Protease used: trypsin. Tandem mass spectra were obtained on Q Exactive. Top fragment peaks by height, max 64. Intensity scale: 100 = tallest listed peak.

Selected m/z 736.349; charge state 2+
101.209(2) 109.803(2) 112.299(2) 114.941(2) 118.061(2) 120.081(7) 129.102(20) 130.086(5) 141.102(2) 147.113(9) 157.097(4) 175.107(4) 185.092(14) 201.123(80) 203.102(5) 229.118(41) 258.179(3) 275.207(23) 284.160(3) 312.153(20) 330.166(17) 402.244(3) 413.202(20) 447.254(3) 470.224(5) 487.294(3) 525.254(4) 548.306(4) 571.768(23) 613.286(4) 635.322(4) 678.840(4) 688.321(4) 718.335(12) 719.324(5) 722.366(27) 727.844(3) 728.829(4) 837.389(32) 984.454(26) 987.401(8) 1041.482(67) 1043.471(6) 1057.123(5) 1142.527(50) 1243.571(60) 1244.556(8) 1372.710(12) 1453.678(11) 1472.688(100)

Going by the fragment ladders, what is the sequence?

Precursor at m/z 736.349 and 2+, hence neutral mass 1470.683 Da.

Take water plus a proton (19.018) as the start and read the y series from the C-terminus:
y1 147.113: +128.095 = K
y2 275.207: +128.094 = K
y4 447.254: +172.047 = perhaps D + G (order unknown)
y5 548.306: +101.052 = T
y7 722.366: +174.060 = maybe S + S
y8 837.389: +115.023 = D
y9 984.454: +147.065 = F
y10 1041.482: +57.028 = G
y11 1142.527: +101.045 = T
y12 1243.571: +101.044 = T
Remainder from the last y ion to MH+: 228.12 = perhaps D + L/I, or E + V (order unknown)

The b-ion series, read from the N-terminus, with a start of 1.007 (one proton):
b2 229.118: +228.111 = perhaps D + L/I, or E + V, or M + P (order unknown)
b3 330.166: +101.048 = T

From these steps alone: (228.111 Da)TTGFD(174.060 Da)T(172.047 Da)KK.

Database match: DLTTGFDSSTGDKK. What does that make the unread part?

228.111 = DL (calculated 228.111)
174.060 = SS (calculated 174.064)
172.047 = GD (calculated 172.048)
Peptide mass: 1470.684 Da (calculated).

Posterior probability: 0.99
Interpreted peaks:
m/z 201.123: a2
m/z 1041.482: y10
m/z 1243.571: y12
m/z 1142.527: y11
m/z 229.118: b2
m/z 837.389: y8
m/z 722.366: y7
m/z 984.454: y9
m/z 275.207: y2
m/z 571.768: y11 2+
m/z 312.153: b3-H2O
m/z 413.202: b4-H2O
m/z 129.102: y1-H2O
m/z 330.166: b3
m/z 185.092: internal TT-H2O
m/z 147.113: y1
m/z 120.081: imm F
m/z 130.086: y1-NH3
m/z 470.224: b5-H2O
m/z 203.102: internal TT
m/z 175.107: internal TT-CO
m/z 548.306: y5
m/z 613.286: y12-H2O 2+
m/z 678.840: y13 2+
m/z 447.254: y4
m/z 258.179: y2-NH3